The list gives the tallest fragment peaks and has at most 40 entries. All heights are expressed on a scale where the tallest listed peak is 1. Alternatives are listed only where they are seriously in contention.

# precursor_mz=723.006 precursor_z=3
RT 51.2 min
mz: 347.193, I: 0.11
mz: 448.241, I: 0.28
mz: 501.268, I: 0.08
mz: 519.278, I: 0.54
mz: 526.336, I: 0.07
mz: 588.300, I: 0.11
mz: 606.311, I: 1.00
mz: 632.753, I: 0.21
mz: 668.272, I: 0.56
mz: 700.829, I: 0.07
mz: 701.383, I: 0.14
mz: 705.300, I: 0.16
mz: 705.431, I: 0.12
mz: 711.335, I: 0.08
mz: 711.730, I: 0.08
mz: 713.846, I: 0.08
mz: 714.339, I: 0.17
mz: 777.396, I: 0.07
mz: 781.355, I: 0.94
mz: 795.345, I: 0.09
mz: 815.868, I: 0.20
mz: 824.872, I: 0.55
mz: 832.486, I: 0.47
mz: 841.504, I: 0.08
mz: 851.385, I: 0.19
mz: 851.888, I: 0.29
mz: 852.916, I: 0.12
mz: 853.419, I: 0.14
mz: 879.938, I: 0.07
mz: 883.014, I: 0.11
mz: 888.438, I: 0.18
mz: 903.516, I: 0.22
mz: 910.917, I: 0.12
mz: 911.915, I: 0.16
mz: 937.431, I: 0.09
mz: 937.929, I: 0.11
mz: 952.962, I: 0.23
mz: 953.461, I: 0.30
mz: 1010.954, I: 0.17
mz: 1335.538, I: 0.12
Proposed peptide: DFEADSLMHM[+15.9949]AALLSATAEK [low, 60%]; or DFEADSLM[+15.9949]HMAALLSATAEK [very low, 35%]
The doubt is over which residue is modified.
Protein: Uncharacterized epimerase/dehydratase SAV0553 (SAV0553, Q99W56)
Residues: 66-85
Neutral mass: 2165.996 Da
Explained peaks (top candidate):
347.193: y3
448.241: y4
501.268: y5-H2O
519.278: y5
588.300: y6-H2O
606.311: y6
632.753: b11 2+
668.272: b12 2+
701.383: y7-H2O
781.355: b14 2+
815.868: b15-H2O 2+
824.872: b15 2+
832.486: y8
851.385: b16-H2O 2+
851.888: b16-H2O 2+ isotope
852.916: y16 2+
853.419: y16 2+ isotope
888.438: y17 2+
903.516: y9
910.917: b17 2+
937.431: b18-H2O 2+
937.929: b18-H2O 2+ isotope
952.962: y18 2+
953.461: y18 2+ isotope
1010.954: b19 2+
1335.538: b12

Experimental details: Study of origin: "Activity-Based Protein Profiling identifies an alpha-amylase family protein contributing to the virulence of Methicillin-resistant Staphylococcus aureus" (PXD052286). Material from Staphylococcus aureus was analysed. Sample conditions: strain: USA300 JE2; material: cells; medium: tryptic soy agar with 100 mM MgCl2; time: 24 h growth; extract: streptavidin enrichment of probe-labelled proteins. Cleavage enzyme: trypsin. Acquired on LTQ Orbitrap with CID.